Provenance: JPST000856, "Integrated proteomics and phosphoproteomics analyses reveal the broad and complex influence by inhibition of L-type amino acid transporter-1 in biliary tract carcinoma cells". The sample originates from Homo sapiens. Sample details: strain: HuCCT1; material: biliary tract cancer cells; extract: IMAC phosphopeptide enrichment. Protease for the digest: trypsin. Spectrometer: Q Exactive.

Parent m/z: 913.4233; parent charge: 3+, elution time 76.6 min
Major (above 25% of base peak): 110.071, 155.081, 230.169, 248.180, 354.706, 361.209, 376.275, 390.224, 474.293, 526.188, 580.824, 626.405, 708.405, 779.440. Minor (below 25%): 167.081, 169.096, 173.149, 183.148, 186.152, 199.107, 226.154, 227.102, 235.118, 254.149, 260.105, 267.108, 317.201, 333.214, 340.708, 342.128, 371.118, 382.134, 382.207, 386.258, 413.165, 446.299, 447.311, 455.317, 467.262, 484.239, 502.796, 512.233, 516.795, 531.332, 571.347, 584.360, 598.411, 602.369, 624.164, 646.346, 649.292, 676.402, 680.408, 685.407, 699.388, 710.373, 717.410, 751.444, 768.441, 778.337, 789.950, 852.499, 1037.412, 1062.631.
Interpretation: (+229.16)-MLPHAPGVQMQAIPEDAVHEDS(+79.97)G (secure)
Mods: a TMT 6/10/11-plex tag on the N-terminus and phosphorylation on S22 | Chemical formula: C111[13C]4H182N30[15N]O40PS2 | Intensity explained: 72% | Bonds covered: 11 of 22 | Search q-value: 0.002 | Protein match: Histone deacetylase 2 (HDAC2, Q92769) | Position in protein: 373-395 | Stretches of unproven order: P6-G7, A12-V18, H19-G23
Peak labels:
- 110.071: Imm-H
- 155.081: int PG
- 169.096: int AP
- 199.107: int PE-CO
- 227.102: int PE
- 230.169: tag ion
- 235.118: int PH
- 254.149: int PGV
- 260.105: int QM
- 267.108: int HE
- 333.214: a1
- 342.128: int PED
- 354.706: b4^2
- 361.209: b1
- 382.134: int HED
- 382.207: int PGVQ
- 390.224: b5^2
- 413.165: int PEDA
- 446.299: a2
- 467.262: b7^2
- 474.293: b2
- 512.233: int PEDAV
- 516.795: b8^2
- 526.188: y5-H3PO4
- 571.347: b3
- 580.824: b9^2
- 624.164: y5
- 646.346: b10^2
- 649.292: int PEDAVH
- 680.408: a4
- 708.405: b4
- 710.373: b11^2
- 751.444: a5
- 779.440: b5
- 1037.412: y10-H3PO4